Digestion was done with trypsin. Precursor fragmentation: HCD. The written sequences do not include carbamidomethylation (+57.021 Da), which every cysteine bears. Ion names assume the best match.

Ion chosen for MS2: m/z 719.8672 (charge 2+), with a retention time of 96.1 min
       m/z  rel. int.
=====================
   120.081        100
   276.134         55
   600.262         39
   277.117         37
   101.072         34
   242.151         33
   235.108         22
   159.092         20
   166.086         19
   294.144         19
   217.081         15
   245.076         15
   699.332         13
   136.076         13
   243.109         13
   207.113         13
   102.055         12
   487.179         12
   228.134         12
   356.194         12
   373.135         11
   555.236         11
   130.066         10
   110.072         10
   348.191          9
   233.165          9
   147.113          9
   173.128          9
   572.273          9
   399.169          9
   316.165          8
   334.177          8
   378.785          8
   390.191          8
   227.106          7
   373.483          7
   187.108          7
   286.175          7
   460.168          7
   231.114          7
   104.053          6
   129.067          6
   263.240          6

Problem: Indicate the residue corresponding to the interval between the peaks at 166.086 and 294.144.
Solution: That is a gap of 128.058, so it matches glutamine (Q) (residue mass 128.059).

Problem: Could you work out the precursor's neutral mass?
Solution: 1437.720 Da [(m/z − 1.00728) × 2].

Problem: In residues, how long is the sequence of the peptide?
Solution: 12 residues long.

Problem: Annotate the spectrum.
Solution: 120.08 immonium F; 276.13 y_2-H2O; 600.26 b_5; 277.12 y_2-NH3; 101.07 immonium Q; 242.15 int LQ; 235.11 int SF; 166.09 y_1; 294.14 y_2; 217.08 a_2; 245.08 b_2; 699.33 b_6; 243.11 int QN; 207.11 int SF-CO; 102.06 immonium E; 487.18 b_4; 228.13 int NL; 356.19 int QNL; 373.14 b_3; 348.19 int SFL; 316.17 int VSF-H2O; 334.18 int VSF; 187.11 int VS; 286.18 int VVS

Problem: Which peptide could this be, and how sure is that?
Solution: DEQNLVVSFLQF [99%]